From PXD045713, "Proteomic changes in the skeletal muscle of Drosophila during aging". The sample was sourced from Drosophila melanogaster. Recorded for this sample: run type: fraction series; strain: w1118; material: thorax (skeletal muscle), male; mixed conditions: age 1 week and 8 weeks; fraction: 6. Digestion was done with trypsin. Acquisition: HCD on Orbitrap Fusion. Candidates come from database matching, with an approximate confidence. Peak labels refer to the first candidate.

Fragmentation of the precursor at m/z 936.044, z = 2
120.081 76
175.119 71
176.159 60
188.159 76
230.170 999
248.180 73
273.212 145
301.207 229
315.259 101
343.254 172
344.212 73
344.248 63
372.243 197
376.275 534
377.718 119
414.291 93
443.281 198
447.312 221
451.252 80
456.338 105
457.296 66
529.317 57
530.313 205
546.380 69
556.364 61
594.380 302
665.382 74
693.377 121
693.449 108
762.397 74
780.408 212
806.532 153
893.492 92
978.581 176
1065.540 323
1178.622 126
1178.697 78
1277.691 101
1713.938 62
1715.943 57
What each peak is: {"y1": 376.275, "y2": 447.312, "y3": 594.380, "y4": 693.449, "y5": 806.532, "y7": 978.581, "y9": 1178.697, "b1": 301.207, "b2": 372.243, "b3": 443.281, "b4": 530.313, "b5": 693.377, "b6": 780.408, "b7": 893.492, "b9": 1065.540, "b10": 1178.622, "b11": 1277.691, "b6-H2O": 762.397, "a1": 273.212, "a2": 344.248, "a5": 665.382, "F immonium": 120.081, "cleaved tag": 230.170}
Potential peptides:
1) [+229.1629]-AAASYSIGDLVFAK[+229.1629] - very likely
Chemical formula: C81[13C]8H141N17[15N]2O24; Calculated monoisotopic mass: 1870.0606 Da; Bonds covered: 12 of 13; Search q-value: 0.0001; Protein's organism: Drosophila melanogaster; Neutral mass: 1870.073 Da; Residues whose order the peaks leave open: G8-D9